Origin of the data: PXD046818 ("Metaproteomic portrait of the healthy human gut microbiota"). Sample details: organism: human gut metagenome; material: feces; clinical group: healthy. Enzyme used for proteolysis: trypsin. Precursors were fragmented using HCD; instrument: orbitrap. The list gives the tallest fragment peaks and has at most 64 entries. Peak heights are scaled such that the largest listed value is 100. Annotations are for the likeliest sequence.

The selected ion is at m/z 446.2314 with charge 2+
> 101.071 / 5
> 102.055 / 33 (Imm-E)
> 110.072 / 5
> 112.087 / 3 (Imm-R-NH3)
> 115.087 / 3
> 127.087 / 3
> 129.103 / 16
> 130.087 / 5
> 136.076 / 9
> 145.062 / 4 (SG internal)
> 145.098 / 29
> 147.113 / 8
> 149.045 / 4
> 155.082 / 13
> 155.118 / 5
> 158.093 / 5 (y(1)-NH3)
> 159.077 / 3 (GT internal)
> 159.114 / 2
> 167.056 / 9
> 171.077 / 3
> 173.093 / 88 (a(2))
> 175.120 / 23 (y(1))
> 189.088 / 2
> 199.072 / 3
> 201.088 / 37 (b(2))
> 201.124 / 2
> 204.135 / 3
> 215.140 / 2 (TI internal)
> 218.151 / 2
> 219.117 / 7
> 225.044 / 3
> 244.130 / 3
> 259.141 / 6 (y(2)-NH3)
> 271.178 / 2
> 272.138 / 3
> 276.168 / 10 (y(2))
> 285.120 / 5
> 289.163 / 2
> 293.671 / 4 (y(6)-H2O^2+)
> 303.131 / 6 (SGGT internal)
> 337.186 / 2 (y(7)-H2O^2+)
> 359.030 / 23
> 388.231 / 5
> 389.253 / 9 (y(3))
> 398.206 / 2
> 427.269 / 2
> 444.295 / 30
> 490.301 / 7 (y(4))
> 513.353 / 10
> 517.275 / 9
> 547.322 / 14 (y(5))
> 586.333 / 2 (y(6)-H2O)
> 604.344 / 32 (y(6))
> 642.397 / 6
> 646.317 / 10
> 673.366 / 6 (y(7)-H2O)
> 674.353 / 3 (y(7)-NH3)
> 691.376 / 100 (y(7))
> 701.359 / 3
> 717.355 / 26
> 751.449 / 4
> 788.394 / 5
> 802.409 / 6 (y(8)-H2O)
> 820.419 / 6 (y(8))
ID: AESGGTITR
Probability correct: 99%
Other contenders: none in contention
Elemental formula: C35H62N12O15
Bond coverage: 8 of 8
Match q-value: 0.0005
Observed mass: 890.448 Da
Residues the ladder does not order: none